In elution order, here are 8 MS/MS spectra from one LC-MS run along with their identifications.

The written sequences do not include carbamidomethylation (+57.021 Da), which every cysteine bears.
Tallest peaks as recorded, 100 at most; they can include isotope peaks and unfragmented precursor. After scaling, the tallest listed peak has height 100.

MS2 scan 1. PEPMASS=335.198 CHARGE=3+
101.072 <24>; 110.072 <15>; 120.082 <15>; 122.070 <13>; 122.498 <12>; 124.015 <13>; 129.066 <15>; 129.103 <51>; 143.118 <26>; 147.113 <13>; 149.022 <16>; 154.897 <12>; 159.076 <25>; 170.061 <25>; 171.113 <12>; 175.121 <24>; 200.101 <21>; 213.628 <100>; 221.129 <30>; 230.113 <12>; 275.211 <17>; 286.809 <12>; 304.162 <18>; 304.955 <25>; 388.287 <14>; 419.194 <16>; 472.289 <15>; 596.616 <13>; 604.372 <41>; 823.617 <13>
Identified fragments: 129.103 is y1-H2O, 147.113 is y1, 159.076 is b2, 230.113 is b3, 275.211 is y2, 388.287 is y3, 604.372 is y5
Call: TGAAVTDIKK [99%]
Monoisotopic mass: 1002.5710 Da
Measured neutral mass: 1002.572 Da

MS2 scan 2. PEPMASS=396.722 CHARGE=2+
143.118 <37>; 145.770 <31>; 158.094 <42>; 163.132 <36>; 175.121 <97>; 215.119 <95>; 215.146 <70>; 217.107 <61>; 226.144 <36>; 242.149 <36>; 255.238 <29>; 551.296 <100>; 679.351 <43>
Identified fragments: 158.094 is y1-NH3, 175.121 is y1, 242.149 is b3, 551.296 is y5, 679.351 is y7
Call: LAGGTAFR [90%]
Monoisotopic mass: 791.4290 Da
Measured neutral mass: 791.429 Da

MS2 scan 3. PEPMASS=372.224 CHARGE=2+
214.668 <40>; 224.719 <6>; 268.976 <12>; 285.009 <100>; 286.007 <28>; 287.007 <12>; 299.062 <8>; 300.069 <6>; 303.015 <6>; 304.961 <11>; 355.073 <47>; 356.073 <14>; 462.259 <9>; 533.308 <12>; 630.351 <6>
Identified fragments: 462.259 is y4, 533.308 is y5, 630.351 is y6
Call: IPASSLR [90%]
Monoisotopic mass: 742.4337 Da
Measured neutral mass: 742.433 Da

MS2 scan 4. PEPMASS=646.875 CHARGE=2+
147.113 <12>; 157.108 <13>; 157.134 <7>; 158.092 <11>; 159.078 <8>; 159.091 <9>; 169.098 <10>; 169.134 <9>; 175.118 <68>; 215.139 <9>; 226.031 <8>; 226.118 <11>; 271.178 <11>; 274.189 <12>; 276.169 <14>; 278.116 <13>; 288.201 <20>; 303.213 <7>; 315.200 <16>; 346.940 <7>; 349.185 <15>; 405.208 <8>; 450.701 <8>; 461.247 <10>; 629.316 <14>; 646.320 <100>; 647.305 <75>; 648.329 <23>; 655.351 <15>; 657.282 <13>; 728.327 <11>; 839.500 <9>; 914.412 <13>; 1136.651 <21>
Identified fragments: 157.108 is y1-H2O, 158.092 is y1-NH3, 175.118 is y1, 271.178 is y2-NH3, 288.201 is y2, 839.500 is y7, 1136.651 is y10
Call: RPAEPNQIVLR [90%]
Monoisotopic mass: 1291.7361 Da
Measured neutral mass: 1291.735 Da

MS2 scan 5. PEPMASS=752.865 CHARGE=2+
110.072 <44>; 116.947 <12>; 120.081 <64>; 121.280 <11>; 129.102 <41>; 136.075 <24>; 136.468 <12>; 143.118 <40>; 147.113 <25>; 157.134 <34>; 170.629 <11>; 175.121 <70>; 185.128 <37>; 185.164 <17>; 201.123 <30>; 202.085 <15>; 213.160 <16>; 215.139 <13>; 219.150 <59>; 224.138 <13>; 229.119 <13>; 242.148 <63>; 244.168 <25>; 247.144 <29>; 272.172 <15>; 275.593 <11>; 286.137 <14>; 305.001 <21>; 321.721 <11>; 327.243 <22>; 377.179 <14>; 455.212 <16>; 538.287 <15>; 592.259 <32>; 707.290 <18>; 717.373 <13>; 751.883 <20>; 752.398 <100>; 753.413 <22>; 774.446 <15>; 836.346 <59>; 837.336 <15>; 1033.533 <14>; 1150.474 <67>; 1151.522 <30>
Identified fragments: 157.134 is a2, 175.121 is y1, 185.128 is b2, 224.138 is b3-H2O, 242.148 is b3, 377.179 is y3, 538.287 is b6-H2O, 592.259 is y5, 707.290 is y6, 836.346 is y7, 1150.474 is y10
Call: LAGISNIEDQSSDR [99%]
Monoisotopic mass: 1503.7165 Da
Measured neutral mass: 1503.715 Da

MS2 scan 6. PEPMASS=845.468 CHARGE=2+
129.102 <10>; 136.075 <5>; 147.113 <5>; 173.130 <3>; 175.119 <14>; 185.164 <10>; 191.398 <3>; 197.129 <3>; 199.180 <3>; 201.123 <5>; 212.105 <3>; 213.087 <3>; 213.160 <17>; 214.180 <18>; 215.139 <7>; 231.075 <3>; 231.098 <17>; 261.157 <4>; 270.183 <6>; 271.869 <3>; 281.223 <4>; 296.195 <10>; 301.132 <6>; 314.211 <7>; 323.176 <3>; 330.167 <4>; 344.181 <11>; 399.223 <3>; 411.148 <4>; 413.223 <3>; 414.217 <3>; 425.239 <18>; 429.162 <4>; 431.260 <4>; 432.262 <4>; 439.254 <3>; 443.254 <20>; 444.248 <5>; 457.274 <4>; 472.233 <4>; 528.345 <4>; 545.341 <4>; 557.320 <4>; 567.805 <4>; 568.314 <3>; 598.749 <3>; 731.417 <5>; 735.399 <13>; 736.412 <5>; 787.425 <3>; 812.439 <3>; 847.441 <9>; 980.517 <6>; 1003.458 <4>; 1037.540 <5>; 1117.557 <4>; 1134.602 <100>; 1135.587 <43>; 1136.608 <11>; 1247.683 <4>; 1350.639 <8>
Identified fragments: 173.130 is int. VT-CO, 175.119 is y1, 185.164 is a2, 197.129 is int. LT-H2O, 201.123 is int. VT, 213.087 is int. TE-H2O, 213.160 is b2, 215.139 is int. LT, 231.098 is int. TE, 296.195 is b3-H2O, 314.211 is b3, 330.167 is int. VTE, 344.181 is int. TEI, 413.223 is y3, 425.239 is b4-H2O, 443.254 is b4, 567.805 is y11++, 812.439 is y7, 980.517 is y9, 1037.540 is y10, 1134.602 is y11, 1247.683 is y12
Call: LVTEIPGPASQALTHR [99%]
Monoisotopic mass: 1688.9210 Da
Measured neutral mass: 1688.921 Da

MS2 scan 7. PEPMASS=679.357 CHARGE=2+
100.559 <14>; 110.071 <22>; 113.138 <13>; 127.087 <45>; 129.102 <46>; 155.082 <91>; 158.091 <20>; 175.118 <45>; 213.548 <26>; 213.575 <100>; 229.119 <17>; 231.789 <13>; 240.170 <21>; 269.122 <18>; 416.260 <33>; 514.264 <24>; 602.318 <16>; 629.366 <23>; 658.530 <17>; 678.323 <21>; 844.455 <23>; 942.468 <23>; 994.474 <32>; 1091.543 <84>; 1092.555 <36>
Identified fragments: 158.091 is y1-NH3, 175.118 is y1, 269.122 is b2-NH3, 416.260 is y3, 514.264 is b4, 602.318 is y5, 844.455 is y7, 942.468 is b8
Call: ERLDELADQLR [90%]
Monoisotopic mass: 1356.6997 Da
Measured neutral mass: 1356.699 Da

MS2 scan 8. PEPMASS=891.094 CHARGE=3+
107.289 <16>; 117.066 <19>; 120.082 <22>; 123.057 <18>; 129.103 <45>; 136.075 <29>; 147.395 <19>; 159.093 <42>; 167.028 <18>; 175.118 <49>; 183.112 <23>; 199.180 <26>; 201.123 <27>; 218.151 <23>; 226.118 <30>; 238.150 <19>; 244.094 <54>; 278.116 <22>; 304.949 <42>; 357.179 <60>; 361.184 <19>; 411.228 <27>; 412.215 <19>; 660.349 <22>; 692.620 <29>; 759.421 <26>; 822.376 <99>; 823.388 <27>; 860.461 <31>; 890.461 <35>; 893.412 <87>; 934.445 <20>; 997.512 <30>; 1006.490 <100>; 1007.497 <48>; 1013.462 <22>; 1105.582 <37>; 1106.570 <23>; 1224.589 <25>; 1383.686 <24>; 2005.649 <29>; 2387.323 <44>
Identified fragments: 120.082 is imm(F), 159.093 is imm(W), 175.118 is y1, 183.112 is b2-H2O, 201.123 is b2, 361.184 is y3, 660.349 is y5, 759.421 is y6, 860.461 is y7, 997.512 is y8, 1383.686 is y12
Call: LSDGEDGEPQLFDLSAHTVWIGER [90%]
Monoisotopic mass: 2670.2562 Da
Measured neutral mass: 2670.260 Da

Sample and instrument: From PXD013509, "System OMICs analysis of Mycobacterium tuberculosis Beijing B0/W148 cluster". Species of origin: Mycobacterium tuberculosis. Sample conditions: material: cells; medium: Middlebrook 7H9 with OADC; extract: whole-cell lysate, in-gel trypsin digest. Proteins were proteolysed with trypsin. Mass spectrometer: Q Exactive.